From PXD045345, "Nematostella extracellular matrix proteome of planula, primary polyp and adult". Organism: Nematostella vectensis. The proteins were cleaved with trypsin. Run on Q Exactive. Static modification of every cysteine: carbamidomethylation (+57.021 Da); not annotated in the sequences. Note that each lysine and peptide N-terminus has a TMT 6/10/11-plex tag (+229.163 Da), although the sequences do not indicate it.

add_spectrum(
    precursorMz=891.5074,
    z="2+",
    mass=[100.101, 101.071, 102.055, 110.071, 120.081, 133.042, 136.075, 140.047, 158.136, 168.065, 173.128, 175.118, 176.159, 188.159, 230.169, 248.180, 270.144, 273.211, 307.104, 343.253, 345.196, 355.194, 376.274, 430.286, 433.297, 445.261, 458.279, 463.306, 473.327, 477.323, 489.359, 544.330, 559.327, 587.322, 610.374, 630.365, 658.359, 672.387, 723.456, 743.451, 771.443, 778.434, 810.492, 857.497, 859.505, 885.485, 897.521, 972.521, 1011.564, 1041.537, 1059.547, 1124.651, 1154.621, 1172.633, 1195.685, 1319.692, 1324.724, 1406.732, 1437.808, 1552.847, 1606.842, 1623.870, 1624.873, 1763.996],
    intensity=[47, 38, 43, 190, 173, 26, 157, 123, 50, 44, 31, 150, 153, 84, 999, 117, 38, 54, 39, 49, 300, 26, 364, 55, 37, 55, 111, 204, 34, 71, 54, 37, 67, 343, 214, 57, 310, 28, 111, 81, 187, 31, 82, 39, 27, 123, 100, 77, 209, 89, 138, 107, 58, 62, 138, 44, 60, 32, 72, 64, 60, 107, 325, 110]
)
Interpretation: DLEALNSSIFSK
Certainty: very strong
Modified residues: only the fixed ones
Formula: C74[13C]8H134N16[15N]2O25
Calculated mass: 1780.9977 Da
Explained intensity: 67%
Bond coverage: 11 of 11
Source protein: DUF885 domain-containing protein (NEMVEDRAFT_v1g203154, A7RWF4)
Position in protein: 50-61
Neutral mass: 1781.000 Da
Order taken from the database: none
Marked peaks: whole tag 230.169 | y1 376.274 | b3 587.322 | b4 658.359 | b1 345.196 | y3 610.374 | y7 1011.564 | y2 463.306 | b5 771.443 | imm(F) 120.081 | y9 1195.685 | b8 1059.547 | b6 885.485 | b2 458.279 | y4 723.456 | y8 1124.651 | y6 897.521 | b8-H2O 1041.537 | y5 810.492 | a5 743.451 | b7 972.521 | y11 1437.808 | a3 559.327 | b9 1172.633 | y10 1324.724 | b9-H2O 1154.621 | a4 630.365 | a2 430.286 | b10 1319.692 | imm(E) 102.055 | b11 1406.732